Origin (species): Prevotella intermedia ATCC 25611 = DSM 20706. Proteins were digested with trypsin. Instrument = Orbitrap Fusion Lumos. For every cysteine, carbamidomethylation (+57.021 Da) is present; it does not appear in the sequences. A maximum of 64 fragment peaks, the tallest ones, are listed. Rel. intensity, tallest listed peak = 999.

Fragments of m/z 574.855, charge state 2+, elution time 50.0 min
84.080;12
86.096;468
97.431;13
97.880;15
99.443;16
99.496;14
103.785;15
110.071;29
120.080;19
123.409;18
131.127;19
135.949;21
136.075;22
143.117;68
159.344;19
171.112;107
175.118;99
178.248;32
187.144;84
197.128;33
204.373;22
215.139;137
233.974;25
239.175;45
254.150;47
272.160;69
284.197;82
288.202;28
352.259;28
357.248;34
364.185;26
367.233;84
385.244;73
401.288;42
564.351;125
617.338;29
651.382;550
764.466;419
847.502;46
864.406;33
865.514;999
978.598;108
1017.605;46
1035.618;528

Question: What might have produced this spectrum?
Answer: IGITLSYILR [99%]

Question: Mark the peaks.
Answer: 865.514 y7, 651.382 y5, 1035.618 y9, 86.096 imm(L/I), 764.466 y6, 215.139 int. IT, 564.351 y4, 978.598 y8, 171.112 b2, 175.118 y1, 367.233 b4-H2O, 187.144 int. IT-CO, 284.197 b3, 385.244 b4, 272.160 int. GIT, 143.117 a2, 254.150 int. GIT-H2O, 1017.605 y9-H2O, 847.502 y7-H2O, 401.288 y3, 357.248 a4, 197.128 int. IT-H2O, 288.202 y2, 364.185 int. LSY, 136.075 imm(Y)

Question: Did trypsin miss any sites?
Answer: No missed cleavages.